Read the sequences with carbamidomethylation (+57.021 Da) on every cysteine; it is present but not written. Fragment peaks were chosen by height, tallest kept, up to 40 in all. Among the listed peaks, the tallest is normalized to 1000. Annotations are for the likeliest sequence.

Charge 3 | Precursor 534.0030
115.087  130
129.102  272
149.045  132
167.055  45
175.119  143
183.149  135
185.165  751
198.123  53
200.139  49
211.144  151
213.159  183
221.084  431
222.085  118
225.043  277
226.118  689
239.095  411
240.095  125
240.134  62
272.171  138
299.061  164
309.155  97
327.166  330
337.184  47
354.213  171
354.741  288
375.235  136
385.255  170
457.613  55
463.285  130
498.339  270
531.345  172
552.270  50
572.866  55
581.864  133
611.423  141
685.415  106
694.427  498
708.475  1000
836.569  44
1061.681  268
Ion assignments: 708.48 [y6+], 185.17 [a2+], 226.12 [internal-PQ], 694.43 [y12++], 327.17 [internal-PQT], 354.74 [y6++], 498.34 [y4+], 1061.68 [y9+], 213.16 [b2+], 531.35 [y9++], 354.21 [internal-PQK], 385.26 [y3+], 211.14 [internal-PL], 175.12 [y1+], 611.42 [y5+], 272.17 [y2+], 183.15 [internal-PL-CO], 581.86 [y10++], 463.29 [y12+++], 685.42 [y12-H2O++], 309.16 [internal-PQT-H2O], 572.87 [y10-H2O++], 198.12 [internal-PQ-CO], 836.57 [y7+]
Likeliest peptide: LVPQTPQKPLIIPR
Probability correct: 99%
Elemental formula: C75H130N20O18
Precursor mass error: -0.0 ppm
From protein: Leucine-rich repeat transmembrane neuronal protein 4 (LRRTM4, Q86VH4)
Position in protein: 373-386
Measured neutral mass: 1598.987 Da
Order taken from the database: L1-V2, P3-Q4, P6-Q7

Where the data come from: The sample was obtained from Homo sapiens. Fragmentation was carried out by HCD.